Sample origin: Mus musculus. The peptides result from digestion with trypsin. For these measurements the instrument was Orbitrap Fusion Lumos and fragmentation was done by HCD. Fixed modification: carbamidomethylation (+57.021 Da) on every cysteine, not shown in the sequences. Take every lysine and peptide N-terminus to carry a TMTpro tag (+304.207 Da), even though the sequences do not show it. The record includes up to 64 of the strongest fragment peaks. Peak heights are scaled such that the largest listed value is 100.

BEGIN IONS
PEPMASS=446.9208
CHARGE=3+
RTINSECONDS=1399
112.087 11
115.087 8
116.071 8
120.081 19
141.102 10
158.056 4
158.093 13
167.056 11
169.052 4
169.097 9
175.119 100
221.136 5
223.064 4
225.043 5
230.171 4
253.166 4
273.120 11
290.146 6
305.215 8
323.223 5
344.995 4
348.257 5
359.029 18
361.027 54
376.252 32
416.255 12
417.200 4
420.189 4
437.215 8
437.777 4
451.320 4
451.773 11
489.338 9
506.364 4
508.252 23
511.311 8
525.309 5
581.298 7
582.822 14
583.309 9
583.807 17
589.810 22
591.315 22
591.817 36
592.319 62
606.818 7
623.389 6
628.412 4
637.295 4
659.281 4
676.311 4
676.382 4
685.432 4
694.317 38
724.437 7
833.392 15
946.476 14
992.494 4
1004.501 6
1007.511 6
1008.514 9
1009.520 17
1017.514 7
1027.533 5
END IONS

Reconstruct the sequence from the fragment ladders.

Precursor: m/z 446.9208; charge: 3+; neutral mass: 1337.741 Da.

The y series is read from the C-terminus and starts from water plus a proton (19.018):
y1 175.119: +156.101 = R
y2 290.146: +115.027 = D
y3 437.215: +147.069 = F
y4 508.252: +71.037 = A
y5 637.295: +129.043 = E
y6 694.317: +57.022 = G
Interval from the last y ion to the full peptide (MH+): 644.43 = a gap (residues unknown)

b ions: N-terminus first, starting mass one proton (1.007):
b1 376.252: +375.245 = A with the terminal +304.21
b2 489.338: +113.086 = L/I

Joining the ladders at b 489.338 and y 694.317: 156.10 = R

So the match is AIRGEAFDR, and its mass works out to 1337.738 Da. Caveat: nothing in these steps tells L from I.

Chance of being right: 99%
Annotated peaks:
y1 +R 175.119
y2 +D 290.146
y3 +F 437.215
y4 +A 508.252
y5 +E 637.295
y6 +G 694.317
b1 +A 376.252
b2 +I 489.338
b3 2+ +R 323.223
b5 2+ +GE 416.255
b6 2+ +A 451.773
b7 2+ +F 525.309
b8 2+ +D 582.822
y1-NH3 158.093
y2-NH3 273.120
y3-NH3 420.189
y6-H2O 676.311
y7-NH3 833.392
y7-NH3 2+ 417.200
y8-NH3 946.476
b3-NH3 628.412
b4-NH3 685.432
a1 348.257
imm R-NH3 112.087
imm F 120.081
intact tag 305.215